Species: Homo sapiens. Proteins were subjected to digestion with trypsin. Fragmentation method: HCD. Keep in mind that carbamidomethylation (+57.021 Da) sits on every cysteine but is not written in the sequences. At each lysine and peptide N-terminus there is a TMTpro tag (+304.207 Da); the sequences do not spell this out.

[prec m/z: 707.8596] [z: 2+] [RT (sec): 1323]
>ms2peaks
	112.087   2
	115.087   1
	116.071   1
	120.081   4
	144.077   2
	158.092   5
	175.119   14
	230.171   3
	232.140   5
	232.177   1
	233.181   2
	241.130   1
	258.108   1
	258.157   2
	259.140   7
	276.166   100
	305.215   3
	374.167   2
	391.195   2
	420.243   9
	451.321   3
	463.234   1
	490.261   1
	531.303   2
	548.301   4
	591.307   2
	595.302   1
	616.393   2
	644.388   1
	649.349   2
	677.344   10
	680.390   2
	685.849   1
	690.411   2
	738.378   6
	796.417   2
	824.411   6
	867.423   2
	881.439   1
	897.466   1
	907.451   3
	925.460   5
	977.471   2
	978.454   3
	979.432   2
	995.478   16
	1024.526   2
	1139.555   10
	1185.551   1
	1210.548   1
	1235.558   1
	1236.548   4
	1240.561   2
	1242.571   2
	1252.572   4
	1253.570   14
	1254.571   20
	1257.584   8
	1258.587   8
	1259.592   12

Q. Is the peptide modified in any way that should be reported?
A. No modification to report.

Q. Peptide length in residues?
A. Number of residues: 9.

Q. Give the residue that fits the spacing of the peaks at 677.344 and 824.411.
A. The residue mass of phenylalanine (F) is 147.068, which matches the gap of 147.067.

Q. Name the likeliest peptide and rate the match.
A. DQEFTVDTR 0.99

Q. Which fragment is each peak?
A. 175.119 = y1, 276.166 = y2, 391.195 = y3, 490.261 = y4, 591.307 = y5, 738.378 = y6, 867.423 = y7, 995.478 = y8, 420.243 = b1, 548.301 = b2, 677.344 = b3, 824.411 = b4, 925.460 = b5, 1024.526 = b6, 1139.555 = b7, 158.092 = y1-NH3, 258.157 = y2-H2O, 259.140 = y2-NH3, 374.167 = y3-NH3, 977.471 = y8-H2O, 978.454 = y8-NH3, 907.451 = b5-H2O, 649.349 = a3, 796.417 = a4, 897.466 = a5, 258.108 = internal QE, 112.087 = imm. R-NH3, 120.081 = imm. F, 305.215 = whole tag

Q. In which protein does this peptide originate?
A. Filamin-B (FLNB, O75369), residues 961 to 969.

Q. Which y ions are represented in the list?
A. y1, y2, y3, y4, y5, y6, y7 and y8.